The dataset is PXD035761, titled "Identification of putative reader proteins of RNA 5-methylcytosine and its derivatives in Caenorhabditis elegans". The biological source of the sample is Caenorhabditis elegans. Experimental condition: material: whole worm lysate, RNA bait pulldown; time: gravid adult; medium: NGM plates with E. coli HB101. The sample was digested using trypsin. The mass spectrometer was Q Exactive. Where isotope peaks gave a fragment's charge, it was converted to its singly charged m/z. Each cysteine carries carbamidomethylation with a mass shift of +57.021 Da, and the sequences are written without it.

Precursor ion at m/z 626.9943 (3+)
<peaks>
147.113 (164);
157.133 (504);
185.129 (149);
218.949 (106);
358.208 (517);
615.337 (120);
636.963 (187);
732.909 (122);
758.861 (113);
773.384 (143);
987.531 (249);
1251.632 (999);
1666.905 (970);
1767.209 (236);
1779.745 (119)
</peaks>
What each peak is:
147.113,y1 +K
358.208,y3 +PN
773.384,y7
987.531,y9 +TI
615.337,y11^2 +EI
185.129,b2 +LA
157.133,a2
Peptide candidates:
* LAAEQHEITISGRDPNK - strong
PTMs: none
Calculated mass: 1877.9595 Da
Share of listed intensity explained: 39%
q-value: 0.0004
Source protein: DeHydrogenases, Short chain (CELE_H04M03.3, Q9TYR0)
Neutral mass: 1877.961 Da